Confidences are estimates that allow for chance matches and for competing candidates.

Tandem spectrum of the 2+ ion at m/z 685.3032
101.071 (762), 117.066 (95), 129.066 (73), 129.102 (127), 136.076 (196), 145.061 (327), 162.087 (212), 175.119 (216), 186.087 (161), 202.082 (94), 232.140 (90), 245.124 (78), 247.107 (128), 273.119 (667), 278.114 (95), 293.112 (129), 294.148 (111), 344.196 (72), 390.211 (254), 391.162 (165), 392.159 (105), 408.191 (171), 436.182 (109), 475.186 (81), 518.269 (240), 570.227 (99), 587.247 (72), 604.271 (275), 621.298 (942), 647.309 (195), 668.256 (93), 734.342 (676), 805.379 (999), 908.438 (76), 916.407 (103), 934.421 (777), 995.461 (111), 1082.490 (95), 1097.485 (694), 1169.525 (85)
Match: SGQYEASEQGTGR
Estimated confidence: high
Chemical formula: C54H84N18O24; Precursor mass error: +0.9 ppm; Share of listed intensity explained: 72%; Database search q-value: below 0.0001; Source protein: Receptor-type tyrosine-protein phosphatase beta (Ptprb, B2RU80); Residues: 805-817; Observed mass: 1368.592 Da; Order not shown by the fragments: S1-G2, G10-T11
Fragment ions: imm(Q) 101.071, a2 117.066, imm(Y) 136.076, b2 145.061, y1 175.119, int GQ 186.087, y2 232.140, a3 245.124, b3 273.119, int YE 293.112, y4 390.211, a4 408.191, b4 436.182, y5 518.269, y11-H2O²⁺ 604.271, y6 647.309, y7 734.342, y8 805.379, y9-H2O 916.407, y9 934.421, y10 1097.485

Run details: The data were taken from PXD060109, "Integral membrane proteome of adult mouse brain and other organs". The origin of the sample is Mus musculus. Recorded for this sample: genotype: wild type; material: lung; extract: integral membrane fraction (carbonate-extracted); time: adult. Proteolysis was carried out with trypsin.